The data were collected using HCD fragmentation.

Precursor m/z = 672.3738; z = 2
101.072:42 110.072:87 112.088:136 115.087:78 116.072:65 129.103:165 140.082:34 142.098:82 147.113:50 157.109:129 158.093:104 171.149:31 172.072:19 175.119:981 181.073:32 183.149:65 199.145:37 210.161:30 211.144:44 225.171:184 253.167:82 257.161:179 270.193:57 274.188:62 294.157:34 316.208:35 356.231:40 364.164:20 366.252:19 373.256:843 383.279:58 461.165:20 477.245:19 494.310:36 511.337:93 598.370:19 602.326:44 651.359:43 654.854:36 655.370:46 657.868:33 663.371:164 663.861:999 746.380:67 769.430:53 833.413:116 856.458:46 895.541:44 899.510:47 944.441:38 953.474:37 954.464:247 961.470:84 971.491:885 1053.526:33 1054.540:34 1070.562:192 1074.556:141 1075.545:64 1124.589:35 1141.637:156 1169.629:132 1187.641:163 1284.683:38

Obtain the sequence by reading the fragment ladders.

Taking the precursor at m/z 672.3738 with its charge of 2+, we get a neutral mass of 1342.733 Da.

The y series goes from the C-terminus, and its starting value is water plus a proton (19.018):
y1 175.119: +156.101 = R
y2 274.188: +99.069 = V
y3 373.256: +99.068 = V
y 746.380: +373.124 = a gap, left open
y 833.413: +87.033 = S
y 961.470: +128.057 = Q
y 1074.556: +113.086 = L/I
y 1187.641: +113.085 = L/I
Step from the last y ion to MH+: 156.10 = R

Stepping through the b ions from the N-terminus, beginning from a proton (1.007):
b2 270.193: +269.186 = maybe L/I + R; order not shown
b3 383.279: +113.086 = L/I
b4 511.337: +128.058 = Q
b5 598.370: +87.033 = S
b7 769.430: +171.060 = maybe G + N; order not shown
b8 856.458: +87.028 = S
b9 971.491: +115.033 = D
b10 1070.562: +99.071 = V
b11 1169.629: +99.067 = V
Beyond the last b ion, up to the whole peptide (MH+, less water): 156.10 = R

Putting the steps together: RLLQS<171.060>SDVVR. This is not a full sequence. L is written for L/I.

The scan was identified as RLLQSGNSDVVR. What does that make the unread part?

171.060: GN, 171.064 by calculation
Whole peptide: calculated 1342.732 Da, measured 1342.733.

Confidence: 99%
Assignments: 101.072 imm. Q, 112.088 imm. R-NH3, 157.109 y_1-H2O, 158.093 y_1-NH3, 171.149 internal VV-CO, 172.072 internal GN, 175.119 y_1, 199.145 internal VV, 253.167 b_2-NH3, 257.161 y_2-NH3, 270.193 b_2, 274.188 y_2, 356.231 y_3-NH3, 366.252 b_3-NH3, 373.256 y_3, 383.279 b_3, 477.245 b_9-H2O^2, 494.310 b_4-NH3, 511.337 b_4, 598.370 b_5, 663.371 prec-H2O^2, 663.861 prec-NH3^2, 746.380 y_7, 769.430 b_7, 833.413 y_8, 856.458 b_8, 944.441 y_9-NH3, 953.474 b_9-H2O, 954.464 b_9-NH3, 961.470 y_9, 971.491 b_9, 1053.526 b_10-NH3, 1070.562 b_10, 1074.556 y_10, 1141.637 a_11, 1169.629 b_11, 1187.641 y_11